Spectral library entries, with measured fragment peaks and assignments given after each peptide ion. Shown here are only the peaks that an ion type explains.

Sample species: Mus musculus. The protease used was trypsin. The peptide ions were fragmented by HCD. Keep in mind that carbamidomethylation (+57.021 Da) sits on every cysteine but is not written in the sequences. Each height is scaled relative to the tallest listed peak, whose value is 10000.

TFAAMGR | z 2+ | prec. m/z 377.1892
```
104.053 : 380 immonium M
112.087 : 141 immonium R-NH3
120.081 : 2756 immonium F
158.091 : 422 y1-NH3
175.119 : 819 y1
191.118 : 332 internal-FA-CO
215.114 : 688 y2-NH3
219.113 : 229 internal-FA
221.128 : 10000 a2
232.140 : 337 y2
249.123 : 1433 b2
320.160 : 240 b3
346.154 : 745 y3-NH3
363.181 : 680 y3
417.190 : 190 y4-NH3
434.218 : 2162 y4
488.227 : 244 y5-NH3
505.255 : 7788 y5
652.323 : 627 y6
```
Conf.: secure

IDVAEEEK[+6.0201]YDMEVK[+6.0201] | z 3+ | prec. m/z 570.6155
```
102.056 : 2473 immonium E
135.123 : 10000 y1-H2O
136.107 : 3481 y1-NH3
143.118 : 1122 internal-VA-CO
153.133 : 6947 y1
171.113 : 2982 internal-VA
187.108 : 7006 internal-DV-CO
201.087 : 3861 internal-AE
201.124 : 5583 a2
215.103 : 5415 internal-DV
229.118 : 7594 b2
241.082 : 1298 internal-EE-H2O
252.202 : 7841 y2
259.093 : 1041 internal-EE
286.139 : 1417 internal-DVA
330.129 : 2391 internal-AEE
512.285 : 2653 y4
582.786 : 2148 y9-H2O++
591.791 : 1062 y9++
627.311 : 1334 y5
691.827 : 3839 y11++
741.364 : 2735 y12++
790.375 : 4289 y6
798.877 : 2490 y13++
799.380 : 3184 y13++ isotope
924.484 : 1096 y7
1053.531 : 2722 y8
1311.610 : 1036 y10
```
Conf.: secure